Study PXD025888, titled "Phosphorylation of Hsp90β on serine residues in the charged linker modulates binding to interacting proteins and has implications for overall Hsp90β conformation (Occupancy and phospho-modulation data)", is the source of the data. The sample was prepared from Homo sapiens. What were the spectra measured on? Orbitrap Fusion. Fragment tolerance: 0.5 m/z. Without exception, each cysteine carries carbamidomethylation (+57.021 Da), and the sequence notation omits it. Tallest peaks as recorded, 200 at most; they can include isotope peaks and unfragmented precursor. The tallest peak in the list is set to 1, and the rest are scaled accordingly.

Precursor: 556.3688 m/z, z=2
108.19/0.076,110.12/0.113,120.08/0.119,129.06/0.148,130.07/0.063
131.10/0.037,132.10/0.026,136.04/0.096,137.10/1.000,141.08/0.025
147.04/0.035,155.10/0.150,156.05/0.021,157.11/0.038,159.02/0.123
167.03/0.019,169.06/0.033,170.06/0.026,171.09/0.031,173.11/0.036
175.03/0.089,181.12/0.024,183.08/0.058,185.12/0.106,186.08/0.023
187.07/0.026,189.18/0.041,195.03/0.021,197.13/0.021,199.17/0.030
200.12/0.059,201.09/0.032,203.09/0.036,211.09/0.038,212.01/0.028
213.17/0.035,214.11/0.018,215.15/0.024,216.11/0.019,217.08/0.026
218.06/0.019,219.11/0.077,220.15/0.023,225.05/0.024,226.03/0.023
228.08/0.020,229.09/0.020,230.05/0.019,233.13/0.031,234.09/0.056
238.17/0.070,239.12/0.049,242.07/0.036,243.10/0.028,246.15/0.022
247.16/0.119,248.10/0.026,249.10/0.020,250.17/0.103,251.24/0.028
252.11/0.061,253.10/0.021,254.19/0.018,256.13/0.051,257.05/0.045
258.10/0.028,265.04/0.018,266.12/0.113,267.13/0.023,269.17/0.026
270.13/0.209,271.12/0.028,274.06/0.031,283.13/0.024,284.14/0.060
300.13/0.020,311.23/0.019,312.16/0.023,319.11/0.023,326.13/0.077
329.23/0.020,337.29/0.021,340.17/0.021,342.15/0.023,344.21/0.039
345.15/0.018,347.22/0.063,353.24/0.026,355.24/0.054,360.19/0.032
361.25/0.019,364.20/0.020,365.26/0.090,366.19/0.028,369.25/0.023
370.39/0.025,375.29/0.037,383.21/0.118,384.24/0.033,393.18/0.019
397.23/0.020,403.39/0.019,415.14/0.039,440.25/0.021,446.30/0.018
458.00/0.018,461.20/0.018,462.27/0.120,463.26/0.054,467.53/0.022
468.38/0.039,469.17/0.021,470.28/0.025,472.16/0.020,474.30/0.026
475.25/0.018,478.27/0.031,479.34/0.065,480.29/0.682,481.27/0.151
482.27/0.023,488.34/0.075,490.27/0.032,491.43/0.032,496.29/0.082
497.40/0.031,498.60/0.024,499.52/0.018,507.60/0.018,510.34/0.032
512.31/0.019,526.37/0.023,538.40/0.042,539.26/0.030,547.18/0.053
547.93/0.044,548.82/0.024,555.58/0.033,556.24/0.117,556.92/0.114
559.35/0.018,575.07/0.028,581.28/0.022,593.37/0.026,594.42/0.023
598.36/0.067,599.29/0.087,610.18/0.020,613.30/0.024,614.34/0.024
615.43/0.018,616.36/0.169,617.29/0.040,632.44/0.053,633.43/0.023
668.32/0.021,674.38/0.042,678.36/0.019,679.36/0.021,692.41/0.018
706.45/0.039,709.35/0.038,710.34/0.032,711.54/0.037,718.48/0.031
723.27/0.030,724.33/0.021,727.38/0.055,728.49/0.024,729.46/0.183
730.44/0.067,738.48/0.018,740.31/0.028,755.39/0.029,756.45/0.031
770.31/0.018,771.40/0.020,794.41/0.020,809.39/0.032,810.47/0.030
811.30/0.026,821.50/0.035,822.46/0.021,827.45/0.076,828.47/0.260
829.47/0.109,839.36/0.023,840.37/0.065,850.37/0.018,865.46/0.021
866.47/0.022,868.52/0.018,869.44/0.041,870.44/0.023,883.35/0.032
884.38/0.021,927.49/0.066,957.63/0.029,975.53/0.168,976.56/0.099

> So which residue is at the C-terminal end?
K, that is, lysine.

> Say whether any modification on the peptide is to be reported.
Yes. To report: a heavy SILAC label on K1, a heavy SILAC label on K5 and a heavy SILAC label on K9.

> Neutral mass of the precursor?
A neutral mass of 1110.723 Da follows from (m/z − 1.00728) × 2.

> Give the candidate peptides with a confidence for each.
K(+8.01)FVIK(+8.01)PIDK(+8.01) (near certain, 99%)

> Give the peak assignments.
120.08: immonium F, 137.10: y1-H2O+, 155.10: y1+, 256.13: a2+, 266.12: b2-H2O+, 270.13: y2+, 284.14: b2+, 355.24: a3+, 383.21: y3+ or b3+, 462.27: y4-H2O+, 478.27: b4-H2O+, 480.29: y4+, 481.27: y4+ M+1, 496.29: b4+, 497.40: b4+ M+1, 598.36: y5-H2O+, 599.29: y5-NH3+, 616.36: y5+, 617.29: y5+ M+1, 632.44: b5+, 633.43: b5+ M+1, 729.46: y6+ or b6+, 828.47: y7+, 829.47: y7+ M+1, 975.53: y8+, 976.56: y8+ M+1